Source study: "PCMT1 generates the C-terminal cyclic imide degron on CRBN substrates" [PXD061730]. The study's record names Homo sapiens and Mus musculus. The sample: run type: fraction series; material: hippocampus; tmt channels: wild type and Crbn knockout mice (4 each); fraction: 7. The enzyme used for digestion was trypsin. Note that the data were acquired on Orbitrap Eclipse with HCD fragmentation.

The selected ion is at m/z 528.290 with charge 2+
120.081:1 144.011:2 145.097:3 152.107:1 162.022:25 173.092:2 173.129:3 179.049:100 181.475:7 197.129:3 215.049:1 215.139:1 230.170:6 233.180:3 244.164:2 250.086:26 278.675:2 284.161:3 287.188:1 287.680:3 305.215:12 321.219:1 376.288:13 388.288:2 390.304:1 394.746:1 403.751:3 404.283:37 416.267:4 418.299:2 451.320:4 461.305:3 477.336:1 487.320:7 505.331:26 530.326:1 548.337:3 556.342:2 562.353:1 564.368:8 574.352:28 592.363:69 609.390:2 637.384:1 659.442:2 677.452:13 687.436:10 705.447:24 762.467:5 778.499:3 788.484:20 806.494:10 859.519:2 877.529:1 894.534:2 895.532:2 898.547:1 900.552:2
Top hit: (tmtpro)-VTSLTAC(cam)
Confidence in the match: 99%
Alternatives: none found
Chemical formula: C38[13C]7H79N9[15N]2O15S; Calculated monoisotopic mass: 1054.5653 Da; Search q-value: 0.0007; Residues the ladder does not order: none
What each peak is:
ion	m/z
y1	179.049
y2	250.086
b1	404.283
b2	505.331
b3	592.363
b4	705.447
b5	806.494
b6	877.529
b2-H2O	487.320
b3-H2O	574.352
b4-H2O	687.436
b5-H2O	788.484
b6-H2O	859.519
a1	376.288
a2	477.336
a3	564.368
a4	677.452
a5	778.499
TA-CO internal	145.097
TA internal	173.092
LT-H2O internal	197.129
LT internal	215.139
intact tag	305.215